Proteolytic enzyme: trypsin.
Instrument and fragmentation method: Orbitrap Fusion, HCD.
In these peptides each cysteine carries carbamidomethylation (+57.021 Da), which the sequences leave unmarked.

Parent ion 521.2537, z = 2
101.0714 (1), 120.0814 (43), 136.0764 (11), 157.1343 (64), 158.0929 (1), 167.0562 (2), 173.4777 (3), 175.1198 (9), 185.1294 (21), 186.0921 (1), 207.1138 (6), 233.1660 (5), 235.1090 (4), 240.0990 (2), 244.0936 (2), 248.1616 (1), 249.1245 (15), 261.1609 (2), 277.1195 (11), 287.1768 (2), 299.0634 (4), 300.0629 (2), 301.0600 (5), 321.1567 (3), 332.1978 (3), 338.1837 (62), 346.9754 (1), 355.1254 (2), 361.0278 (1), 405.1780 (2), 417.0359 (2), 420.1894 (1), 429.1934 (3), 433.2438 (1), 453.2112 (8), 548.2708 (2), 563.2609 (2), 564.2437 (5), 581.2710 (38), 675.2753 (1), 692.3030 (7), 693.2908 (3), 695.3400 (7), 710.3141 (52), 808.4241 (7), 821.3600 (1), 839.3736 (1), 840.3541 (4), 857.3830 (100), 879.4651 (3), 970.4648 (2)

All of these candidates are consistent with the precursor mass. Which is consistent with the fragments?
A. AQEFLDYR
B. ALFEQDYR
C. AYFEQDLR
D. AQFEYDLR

Final answer: B, ALFEQDYR. Ion types: b and y; matched: 4 for A, 10 for B, 3 for C and 3 for D.

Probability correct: 0.99
Peaks accounted for:
101.0714  Q immonium
120.0814  F immonium
136.0764  Y immonium
157.1343  a2
158.0929  y1-NH3
175.1198  y1
185.1294  b2
233.1660  int LF-CO
244.0936  int QD
249.1245  int FE-CO
261.1609  int LF
277.1195  int FE
321.1567  y2-NH3
332.1978  b3
338.1837  y2
405.1780  int FEQ
420.1894  y6-H2O^2+
429.1934  y6^2+
453.2112  y3
563.2609  y4-H2O
564.2437  y4-NH3
581.2710  y4
692.3030  y5-H2O
693.2908  y5-NH3
710.3141  y5
839.3736  y6-H2O
840.3541  y6-NH3
857.3830  y6
970.4648  y7
Probably mixed in: YAIFDNATK/2 at m/z 521.76, with b2 235.1090, y2 248.1616, y4 433.2438, y5 548.2708, y6 695.3400, y7 808.4241, y8 879.4651